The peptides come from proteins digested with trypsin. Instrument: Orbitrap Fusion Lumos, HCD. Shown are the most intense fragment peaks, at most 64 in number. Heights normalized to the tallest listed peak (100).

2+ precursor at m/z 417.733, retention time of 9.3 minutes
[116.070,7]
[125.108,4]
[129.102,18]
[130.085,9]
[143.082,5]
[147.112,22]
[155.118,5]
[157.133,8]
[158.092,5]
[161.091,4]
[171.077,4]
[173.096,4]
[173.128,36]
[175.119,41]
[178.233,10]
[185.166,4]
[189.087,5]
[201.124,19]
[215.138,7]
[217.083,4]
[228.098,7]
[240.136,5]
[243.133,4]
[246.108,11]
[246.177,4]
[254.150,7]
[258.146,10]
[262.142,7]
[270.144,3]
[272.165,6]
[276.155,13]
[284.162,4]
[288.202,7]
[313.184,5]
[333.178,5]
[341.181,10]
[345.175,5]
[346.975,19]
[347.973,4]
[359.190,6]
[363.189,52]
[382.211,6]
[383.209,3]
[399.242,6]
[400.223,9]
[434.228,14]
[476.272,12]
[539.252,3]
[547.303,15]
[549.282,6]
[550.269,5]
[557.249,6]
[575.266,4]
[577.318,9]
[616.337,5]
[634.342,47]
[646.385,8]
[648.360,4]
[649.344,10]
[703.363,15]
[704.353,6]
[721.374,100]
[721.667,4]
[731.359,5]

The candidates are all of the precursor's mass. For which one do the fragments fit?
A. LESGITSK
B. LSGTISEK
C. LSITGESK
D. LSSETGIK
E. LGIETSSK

(B)
A count of matched b and y ions gives 3 for A, 10 for B, 5 for C, 6 for D and 2 for E.

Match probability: 0.99
Explained peaks:
y1-H2O: 129.10
y1-NH3: 130.09
y1: 147.11
a2: 173.13
internal SE-CO: 189.09
b2: 201.12
internal TI: 215.14
internal SE: 217.08
internal SGT-H2O: 228.10
b3-H2O: 240.14
internal SGT: 246.11
b3: 258.15
y2: 276.16
b4-H2O: 341.18
y3-H2O: 345.18
b4: 359.19
y3: 363.19
y4: 476.27
y5: 577.32
y6-H2O: 616.34
y6: 634.34
y7-H2O: 703.36
y7-NH3: 704.35
y7: 721.37